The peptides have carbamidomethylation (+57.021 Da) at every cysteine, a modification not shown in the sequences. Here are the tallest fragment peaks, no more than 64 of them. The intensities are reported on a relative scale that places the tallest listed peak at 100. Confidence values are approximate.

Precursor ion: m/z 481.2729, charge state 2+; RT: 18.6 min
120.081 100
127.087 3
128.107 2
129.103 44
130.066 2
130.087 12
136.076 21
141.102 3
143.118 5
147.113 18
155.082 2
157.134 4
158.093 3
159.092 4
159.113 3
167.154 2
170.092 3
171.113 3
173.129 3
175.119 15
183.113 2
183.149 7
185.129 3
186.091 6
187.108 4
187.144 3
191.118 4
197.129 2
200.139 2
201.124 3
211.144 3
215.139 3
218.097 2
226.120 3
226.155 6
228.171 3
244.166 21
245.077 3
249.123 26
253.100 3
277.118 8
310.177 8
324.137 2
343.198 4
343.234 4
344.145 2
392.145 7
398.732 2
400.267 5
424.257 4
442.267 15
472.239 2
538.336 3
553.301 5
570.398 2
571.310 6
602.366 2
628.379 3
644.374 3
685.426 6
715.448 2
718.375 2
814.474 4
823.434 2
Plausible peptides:
1. FEDVKVPK 99%
Mods: none
Elemental formula: C45H72N10O13
Theoretical neutral mass: 960.5280 Da
Error: +3.3 ppm
Cleavages seen: 6 of 7
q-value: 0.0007
Organism: Homo sapiens
Neutral mass: 960.531 Da
Ions assigned: immonium F at 120.081 | y1-H2O+ at 129.103 | y1-NH3+ at 130.087 | y1+ at 147.113 | internal VP at 197.129 | y2-H2O+ at 226.155 | internal VK at 228.171 | y2+ at 244.166 | internal ED at 245.077 | a2+ at 249.123 | b2+ at 277.118 | internal DVK at 343.198 | y3+ at 343.234 | internal EDV at 344.145 | b3+ at 392.145 | y7-H2O++ at 398.732 | internal DVKV at 442.267 | internal EDVK at 472.239 | y5+ at 570.398 | y6+ at 685.426 | b6+ at 718.375 | y7+ at 814.474

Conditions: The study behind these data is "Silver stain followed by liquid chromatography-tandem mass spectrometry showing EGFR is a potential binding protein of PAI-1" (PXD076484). The sample was obtained from Homo sapiens. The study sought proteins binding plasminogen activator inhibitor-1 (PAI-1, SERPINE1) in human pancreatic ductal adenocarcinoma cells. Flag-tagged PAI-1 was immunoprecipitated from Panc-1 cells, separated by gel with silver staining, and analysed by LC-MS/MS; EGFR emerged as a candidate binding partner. The sample: strain: Panc-1; material: pancreatic ductal adenocarcinoma cells; treatment: pull-down with bait Flag-PAI-1; extract: anti-Flag immunoprecipitate. Enzymatic digestion was performed using trypsin. Fragment spectra were generated by HCD and measured on Q Exactive Plus.